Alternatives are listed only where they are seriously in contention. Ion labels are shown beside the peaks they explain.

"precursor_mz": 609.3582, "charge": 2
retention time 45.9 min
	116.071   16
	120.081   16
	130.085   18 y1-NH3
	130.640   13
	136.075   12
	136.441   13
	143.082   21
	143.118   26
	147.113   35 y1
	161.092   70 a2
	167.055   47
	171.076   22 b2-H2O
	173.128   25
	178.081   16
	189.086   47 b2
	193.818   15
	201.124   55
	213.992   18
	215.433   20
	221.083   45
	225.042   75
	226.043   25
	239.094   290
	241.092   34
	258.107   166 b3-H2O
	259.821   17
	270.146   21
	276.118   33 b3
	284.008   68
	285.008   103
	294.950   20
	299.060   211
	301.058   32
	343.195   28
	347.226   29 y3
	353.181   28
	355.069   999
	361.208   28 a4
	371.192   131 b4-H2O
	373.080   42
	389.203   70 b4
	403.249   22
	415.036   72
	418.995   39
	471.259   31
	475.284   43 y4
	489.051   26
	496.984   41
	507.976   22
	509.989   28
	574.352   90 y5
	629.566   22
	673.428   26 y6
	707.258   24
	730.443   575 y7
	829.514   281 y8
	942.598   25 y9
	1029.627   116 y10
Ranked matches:
1. TSSLVGVVQSIK 0.99
Formula: C53H96N14O18; Theoretical neutral mass: 1216.7027 Da; Precursor mass error: -0.7 ppm; Intensity explained: 40%; Residues the ladder does not order: T1-S2, S10-I11

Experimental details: organism=Homo sapiens. Fragmentation was carried out by HCD.